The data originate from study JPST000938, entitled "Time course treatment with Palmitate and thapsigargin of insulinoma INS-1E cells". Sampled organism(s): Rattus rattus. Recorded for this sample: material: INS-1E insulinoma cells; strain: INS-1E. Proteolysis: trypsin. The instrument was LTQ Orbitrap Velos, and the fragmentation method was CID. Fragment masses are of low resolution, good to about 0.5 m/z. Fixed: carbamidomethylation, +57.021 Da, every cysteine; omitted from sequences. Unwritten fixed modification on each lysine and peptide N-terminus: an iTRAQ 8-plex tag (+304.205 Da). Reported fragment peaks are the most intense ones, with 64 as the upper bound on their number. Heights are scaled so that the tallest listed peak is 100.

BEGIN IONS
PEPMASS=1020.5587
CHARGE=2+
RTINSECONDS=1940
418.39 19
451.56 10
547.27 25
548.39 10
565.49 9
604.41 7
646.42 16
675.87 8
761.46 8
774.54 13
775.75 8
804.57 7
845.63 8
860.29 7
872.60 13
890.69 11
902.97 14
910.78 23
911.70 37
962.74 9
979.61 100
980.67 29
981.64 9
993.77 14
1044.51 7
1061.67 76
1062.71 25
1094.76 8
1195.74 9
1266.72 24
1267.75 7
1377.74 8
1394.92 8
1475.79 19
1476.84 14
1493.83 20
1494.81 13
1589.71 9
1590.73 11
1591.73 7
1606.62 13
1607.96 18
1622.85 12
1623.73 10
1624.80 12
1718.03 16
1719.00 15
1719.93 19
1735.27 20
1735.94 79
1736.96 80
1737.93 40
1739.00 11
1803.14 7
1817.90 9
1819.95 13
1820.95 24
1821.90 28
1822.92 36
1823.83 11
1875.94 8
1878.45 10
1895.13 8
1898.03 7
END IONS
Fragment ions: y5+ 979.61, b7+ 1061.67, y5+ iso1 980.67, b7+ iso1 1062.71, y8+ 1266.72, y10+ 1493.83, b10+ 1475.79, b1+ 418.39, b3+ 646.42, b4+ 774.54, y10+ iso1 1494.81, y11+ 1622.85, y11+ iso1 1623.73, y1+ 451.56, y7+ 1195.74, b11+ 1589.71, y2+ 565.49, y9-NH3+ 1377.74, b5+ 845.63, y9+ 1394.92, y6+ 1094.76, b7-NH3+ 1044.51, y8+ iso1 1267.75
Rank 1: LEVQATDREENK (99%)
Modified residues: only the fixed ones
Elemental formula: C72[13C]14H146N24[15N]2O30
Theoretical neutral mass: 2039.1109 Da
Explained intensity: 39%
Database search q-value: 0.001
Protein match: DNA topoisomerase 1 (Top1, Q9WUL0)
Residues whose order the peaks leave open: R8-E10